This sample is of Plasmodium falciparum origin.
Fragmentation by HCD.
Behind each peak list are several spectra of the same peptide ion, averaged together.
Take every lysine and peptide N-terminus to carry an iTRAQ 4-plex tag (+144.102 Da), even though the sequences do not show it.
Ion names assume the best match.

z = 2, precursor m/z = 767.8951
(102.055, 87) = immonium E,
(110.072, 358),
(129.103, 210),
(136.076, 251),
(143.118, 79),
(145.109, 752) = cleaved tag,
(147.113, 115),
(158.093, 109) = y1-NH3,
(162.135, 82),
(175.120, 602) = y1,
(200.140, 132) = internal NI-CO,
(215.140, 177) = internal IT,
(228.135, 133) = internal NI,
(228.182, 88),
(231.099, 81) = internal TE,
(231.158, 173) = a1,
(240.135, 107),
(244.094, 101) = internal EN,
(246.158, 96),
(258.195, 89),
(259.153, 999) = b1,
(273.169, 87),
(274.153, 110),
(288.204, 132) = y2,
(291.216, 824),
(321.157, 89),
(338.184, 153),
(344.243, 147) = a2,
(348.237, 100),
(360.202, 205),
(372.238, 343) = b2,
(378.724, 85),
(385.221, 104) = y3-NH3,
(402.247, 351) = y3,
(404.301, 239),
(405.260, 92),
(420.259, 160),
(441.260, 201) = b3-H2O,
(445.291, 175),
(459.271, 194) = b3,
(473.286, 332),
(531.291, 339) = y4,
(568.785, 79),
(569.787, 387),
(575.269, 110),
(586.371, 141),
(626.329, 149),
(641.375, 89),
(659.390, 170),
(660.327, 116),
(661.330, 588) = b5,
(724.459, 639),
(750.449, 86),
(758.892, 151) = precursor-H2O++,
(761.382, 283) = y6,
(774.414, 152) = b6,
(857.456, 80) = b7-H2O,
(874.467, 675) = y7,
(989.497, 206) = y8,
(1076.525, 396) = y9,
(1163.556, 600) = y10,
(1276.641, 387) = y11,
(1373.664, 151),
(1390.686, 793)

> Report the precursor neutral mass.
In daltons, 1533.776, from (m/z − 1.00728) × 2.

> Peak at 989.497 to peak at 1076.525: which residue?
The spacing comes out at 87.028. That corresponds to serine (S), residue mass 87.032.

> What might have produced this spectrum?
NLSSDITEENIR
Probability: 99%

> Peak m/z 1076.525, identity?
That peak, m/z 1076.525, is y9: the last 9 residues (SDITEENIR), charge 1+.

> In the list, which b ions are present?
b1, b2, b3, b5 and b6.

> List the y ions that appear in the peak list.
y1, y2, y3, y4, y6, y7, y8, y9, y10 and y11.